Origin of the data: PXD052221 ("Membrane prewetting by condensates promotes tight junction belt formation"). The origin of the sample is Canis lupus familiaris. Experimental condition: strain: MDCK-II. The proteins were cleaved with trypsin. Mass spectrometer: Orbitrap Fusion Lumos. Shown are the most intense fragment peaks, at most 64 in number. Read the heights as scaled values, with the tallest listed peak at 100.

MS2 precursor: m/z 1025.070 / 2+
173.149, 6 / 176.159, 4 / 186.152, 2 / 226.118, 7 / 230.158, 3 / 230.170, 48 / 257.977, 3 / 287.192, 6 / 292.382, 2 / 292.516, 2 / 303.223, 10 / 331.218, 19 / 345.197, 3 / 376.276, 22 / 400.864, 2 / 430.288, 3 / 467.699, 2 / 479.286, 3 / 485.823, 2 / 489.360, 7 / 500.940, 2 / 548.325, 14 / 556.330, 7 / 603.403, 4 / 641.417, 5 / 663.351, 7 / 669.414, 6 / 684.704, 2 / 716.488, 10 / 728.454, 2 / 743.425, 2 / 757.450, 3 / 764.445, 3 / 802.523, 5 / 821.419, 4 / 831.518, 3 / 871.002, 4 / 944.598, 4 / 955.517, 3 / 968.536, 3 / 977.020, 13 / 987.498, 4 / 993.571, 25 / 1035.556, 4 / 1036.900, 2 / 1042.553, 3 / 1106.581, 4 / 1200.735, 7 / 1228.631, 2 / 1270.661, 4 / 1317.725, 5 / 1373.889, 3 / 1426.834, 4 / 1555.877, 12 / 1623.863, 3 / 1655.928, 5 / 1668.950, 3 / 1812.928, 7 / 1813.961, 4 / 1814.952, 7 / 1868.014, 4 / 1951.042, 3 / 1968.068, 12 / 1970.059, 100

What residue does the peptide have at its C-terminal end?
Residue: lysine (K).

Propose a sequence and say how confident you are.
[+229.1629]-TPQISM[+15.9949]SDIDLNLK[+229.1629]
ID confidence: 99%
Could also be: none

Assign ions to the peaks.
376.276 y1, 489.360 y2, 603.403 y3, 716.488 y4, 831.518 y5, 944.598 y6, 331.218 b1, 556.330 b3, 669.414 b4, 303.223 a1, 641.417 a4, 230.170 whole tag